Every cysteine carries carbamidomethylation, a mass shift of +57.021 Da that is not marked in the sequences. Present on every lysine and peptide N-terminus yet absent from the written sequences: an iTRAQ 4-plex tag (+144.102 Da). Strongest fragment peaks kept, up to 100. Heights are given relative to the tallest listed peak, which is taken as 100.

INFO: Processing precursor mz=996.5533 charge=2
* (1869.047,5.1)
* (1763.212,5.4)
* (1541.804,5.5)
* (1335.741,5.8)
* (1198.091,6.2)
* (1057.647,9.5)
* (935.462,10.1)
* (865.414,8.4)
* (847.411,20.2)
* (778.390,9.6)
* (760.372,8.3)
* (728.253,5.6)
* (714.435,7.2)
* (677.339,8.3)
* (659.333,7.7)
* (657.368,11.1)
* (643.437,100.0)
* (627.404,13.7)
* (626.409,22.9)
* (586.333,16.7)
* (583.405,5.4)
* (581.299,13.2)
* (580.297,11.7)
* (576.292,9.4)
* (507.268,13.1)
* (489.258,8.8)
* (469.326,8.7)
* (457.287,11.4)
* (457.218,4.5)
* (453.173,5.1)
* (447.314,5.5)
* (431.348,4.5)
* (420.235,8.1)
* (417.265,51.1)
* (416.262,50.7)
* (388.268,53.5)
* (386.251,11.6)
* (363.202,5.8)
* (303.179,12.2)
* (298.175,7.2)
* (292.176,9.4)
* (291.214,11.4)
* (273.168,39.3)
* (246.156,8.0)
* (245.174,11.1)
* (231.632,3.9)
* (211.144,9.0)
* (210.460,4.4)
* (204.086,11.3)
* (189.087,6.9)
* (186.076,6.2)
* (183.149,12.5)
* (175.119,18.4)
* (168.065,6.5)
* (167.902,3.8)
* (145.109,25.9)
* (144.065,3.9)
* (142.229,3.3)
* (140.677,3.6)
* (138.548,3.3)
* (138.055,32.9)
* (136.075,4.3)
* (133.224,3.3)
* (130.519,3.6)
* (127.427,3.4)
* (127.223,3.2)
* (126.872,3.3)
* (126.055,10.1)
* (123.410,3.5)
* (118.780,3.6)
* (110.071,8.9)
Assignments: y1 +R at 175.119; y2 +K at 447.314; y4 +PV at 643.437; y8 at 1057.647; y10 +YD at 1335.741; b1 +Q at 273.168; b2 +I at 386.251; b3 +A at 457.287; b4 +E at 586.333; b5 +A at 657.368; b7 +YD at 935.462; y4-NH3 at 626.409; a1 at 245.174; internal PVK at 469.326; imm Y at 136.075; tag ion at 145.109
Match: QIAEAYDVLSDPVKR
P(correct): 99%
Theoretical neutral mass: 1991.0931 Da
Error: -0.5 ppm
Explained intensity: 36%
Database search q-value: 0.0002
From protein: DnaJ homolog subfamily B member 13 (Dnajb13, Q80Y75)
Residues: 47-61
Protein's organism: Mus musculus
Residues whose order the peaks leave open: Y6-D7, V8-D11, P12-V13

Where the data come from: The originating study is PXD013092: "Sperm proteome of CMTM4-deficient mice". Species sampled: Mus musculus. Recorded for this sample: material: sperm; itraq mix: Cmtm4 knockout and wild type. For digestion, trypsin was used. Acquired on Q Exactive.